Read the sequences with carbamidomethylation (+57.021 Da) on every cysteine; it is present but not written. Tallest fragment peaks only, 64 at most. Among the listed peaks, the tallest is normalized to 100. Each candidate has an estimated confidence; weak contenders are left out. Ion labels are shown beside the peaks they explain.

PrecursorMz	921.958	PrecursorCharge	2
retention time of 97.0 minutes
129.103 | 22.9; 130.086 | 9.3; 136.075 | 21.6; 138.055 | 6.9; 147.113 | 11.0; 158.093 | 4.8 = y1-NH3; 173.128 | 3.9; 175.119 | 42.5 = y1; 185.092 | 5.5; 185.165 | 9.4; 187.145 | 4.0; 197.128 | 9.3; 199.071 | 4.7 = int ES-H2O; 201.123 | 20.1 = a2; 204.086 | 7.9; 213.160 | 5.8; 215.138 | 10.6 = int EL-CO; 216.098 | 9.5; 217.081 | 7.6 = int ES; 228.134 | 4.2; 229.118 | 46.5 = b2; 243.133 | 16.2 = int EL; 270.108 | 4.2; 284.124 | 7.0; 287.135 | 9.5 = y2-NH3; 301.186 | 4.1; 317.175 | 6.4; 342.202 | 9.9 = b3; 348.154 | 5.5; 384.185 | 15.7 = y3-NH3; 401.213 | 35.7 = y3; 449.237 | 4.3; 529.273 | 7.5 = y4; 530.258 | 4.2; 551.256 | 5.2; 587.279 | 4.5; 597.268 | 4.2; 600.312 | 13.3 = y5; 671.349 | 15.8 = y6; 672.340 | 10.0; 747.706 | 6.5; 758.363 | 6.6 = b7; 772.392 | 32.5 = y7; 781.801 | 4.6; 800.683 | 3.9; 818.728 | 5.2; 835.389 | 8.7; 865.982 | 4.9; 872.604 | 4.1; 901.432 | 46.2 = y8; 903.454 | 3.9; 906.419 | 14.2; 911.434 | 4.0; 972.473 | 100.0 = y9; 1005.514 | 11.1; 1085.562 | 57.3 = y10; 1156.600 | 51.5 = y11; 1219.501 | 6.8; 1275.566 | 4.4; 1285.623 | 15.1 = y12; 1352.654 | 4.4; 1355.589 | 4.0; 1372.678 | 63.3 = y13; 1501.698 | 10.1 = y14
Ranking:
1. VELESEALAETAAQPER: very strong
Explained intensity: 70% | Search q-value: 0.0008 | Peptide ends: one end was not made by the enzyme | Residues whose order the peaks leave open: V1-E2, P15-E16

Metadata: organism=Schistosoma mansoni. Conditions of this sample: material: male posterior third (back end); time: adult, 45 days after mouse infection; sex: male. Protease for the digest: trypsin.